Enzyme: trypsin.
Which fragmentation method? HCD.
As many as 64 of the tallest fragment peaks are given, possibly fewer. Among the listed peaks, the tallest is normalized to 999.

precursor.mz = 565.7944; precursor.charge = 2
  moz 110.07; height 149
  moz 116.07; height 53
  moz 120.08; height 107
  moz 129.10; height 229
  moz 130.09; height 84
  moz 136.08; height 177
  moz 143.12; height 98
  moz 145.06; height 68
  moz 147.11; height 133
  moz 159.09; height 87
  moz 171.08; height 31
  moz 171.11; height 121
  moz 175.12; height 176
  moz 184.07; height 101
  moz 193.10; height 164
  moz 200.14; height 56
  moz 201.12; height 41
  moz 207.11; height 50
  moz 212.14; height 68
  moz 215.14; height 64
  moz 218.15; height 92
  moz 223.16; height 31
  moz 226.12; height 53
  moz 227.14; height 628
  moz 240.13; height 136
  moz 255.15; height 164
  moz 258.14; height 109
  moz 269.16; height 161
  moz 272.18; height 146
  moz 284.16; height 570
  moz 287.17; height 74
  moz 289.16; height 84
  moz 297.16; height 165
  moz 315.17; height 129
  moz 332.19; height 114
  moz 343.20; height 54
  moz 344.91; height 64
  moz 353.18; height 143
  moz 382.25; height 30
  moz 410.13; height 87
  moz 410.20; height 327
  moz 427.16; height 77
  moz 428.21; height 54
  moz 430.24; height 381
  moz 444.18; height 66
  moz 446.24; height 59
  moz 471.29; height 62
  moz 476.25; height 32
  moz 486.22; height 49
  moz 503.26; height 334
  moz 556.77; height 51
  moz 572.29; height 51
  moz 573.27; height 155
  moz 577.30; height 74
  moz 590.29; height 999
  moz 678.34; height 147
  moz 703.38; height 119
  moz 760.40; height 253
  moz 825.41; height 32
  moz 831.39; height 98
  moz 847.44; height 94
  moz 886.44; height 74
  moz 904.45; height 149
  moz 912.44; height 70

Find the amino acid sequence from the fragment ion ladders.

The neutral mass calculated from the precursor m/z 565.7944 and charge 2+ is 1129.574 Da.

y ladder, starting at 19.018 for water plus a proton, read from the C-terminus:
y1 147.11: +128.09 = K
y2 218.15: +71.04 = A
y3 332.19: +114.04 = N
y4 446.24: +114.05 = N
y5 503.26: +57.02 = G
y6 590.29: +87.03 = S
y7 703.38: +113.09 = L/I
y8 760.40: +57.02 = G
y10 904.45: +144.05 = possibly G + S
Intact peptide (MH+) less the final y ion: 226.13 = a stretch of undetermined residues

In the b series, reading runs from the N-terminus and begins at a proton (1.007):
b 227.14: +226.13 = a stretch of undetermined residues
b 284.16: +57.02 = G
b 428.21: +144.05 = possibly G + S

The complement of y 760.40 lies 87.03 from b 284.16: S

Putting the steps together: <gap 226.13>GSGLSGNNAK. This is not a full sequence. Mass does not tell L from I, so L stands for either.

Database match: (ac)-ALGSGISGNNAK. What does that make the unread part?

226.13 Da is (ac)-AL, whose residues add up to 226.132.
Its calculated mass is 1129.573 Da, and the precursor gives 1129.574.

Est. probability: 99%
Interpreted peaks: 590.29 [y6], 227.14 [b2], 284.16 [b3], 503.26 [y5], 410.20 [b5-18], 760.40 [y8], 129.10 [y1-18], 573.27 [y6-17], 904.45 [y10], 353.18 [b4-18], 240.13 [internal-LGS-18], 147.11 [y1], 315.17 [y3-17], 171.11 [internal-LG], 703.38 [y7], 332.19 [y3], 258.14 [internal-LGS], 143.12 [internal-LG-28], 218.15 [y2], 130.09 [y1-17], 886.44 [y10-18], 145.06 [internal-GS], 446.24 [y4], 428.21 [b5], 201.12 [y2-17]